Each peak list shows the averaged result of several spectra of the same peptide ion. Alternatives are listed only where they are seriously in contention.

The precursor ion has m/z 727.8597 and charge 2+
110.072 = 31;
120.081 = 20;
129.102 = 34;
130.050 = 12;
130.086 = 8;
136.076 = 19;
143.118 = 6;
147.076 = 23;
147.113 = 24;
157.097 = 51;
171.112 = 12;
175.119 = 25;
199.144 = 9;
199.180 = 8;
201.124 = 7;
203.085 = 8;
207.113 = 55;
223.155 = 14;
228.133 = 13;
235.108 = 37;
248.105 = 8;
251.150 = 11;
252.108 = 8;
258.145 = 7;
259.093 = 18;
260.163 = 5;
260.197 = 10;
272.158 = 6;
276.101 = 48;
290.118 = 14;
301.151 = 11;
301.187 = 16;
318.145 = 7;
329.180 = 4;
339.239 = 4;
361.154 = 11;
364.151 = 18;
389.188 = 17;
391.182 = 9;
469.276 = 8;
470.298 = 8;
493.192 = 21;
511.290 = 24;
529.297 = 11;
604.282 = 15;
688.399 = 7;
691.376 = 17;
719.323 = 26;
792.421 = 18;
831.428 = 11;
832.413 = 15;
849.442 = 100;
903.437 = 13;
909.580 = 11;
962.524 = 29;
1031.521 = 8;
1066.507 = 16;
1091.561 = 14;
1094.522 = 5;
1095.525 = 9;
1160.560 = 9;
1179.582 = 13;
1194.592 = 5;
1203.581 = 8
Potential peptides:
#1 SFEEIGTSTLQSR (very high, 99%)
Modifications: none | Intensity explained: 37% | Backbone bonds with an ion: 7 of 12 | From protein: Molybdenum cofactor biosynthesis protein B (moaB, P0AEZ9) | Residues: 110-122
Annotation: 849.442 -> y8 | 207.113 -> a2 | 235.108 -> b2 | 962.524 -> y9 | 175.119 -> y1 | 493.192 -> b4 | 120.081 -> F immonium | 364.151 -> b3 | 792.421 -> y7 | 691.376 -> y6 | 832.413 -> y8-17 | 1091.561 -> y10 | 831.428 -> y8-18 | 1203.581 -> y11-17 | 272.158 -> int IGT | 329.180 -> int LQS

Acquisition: The sample was taken from Escherichia coli. Fragmentation type: HCD.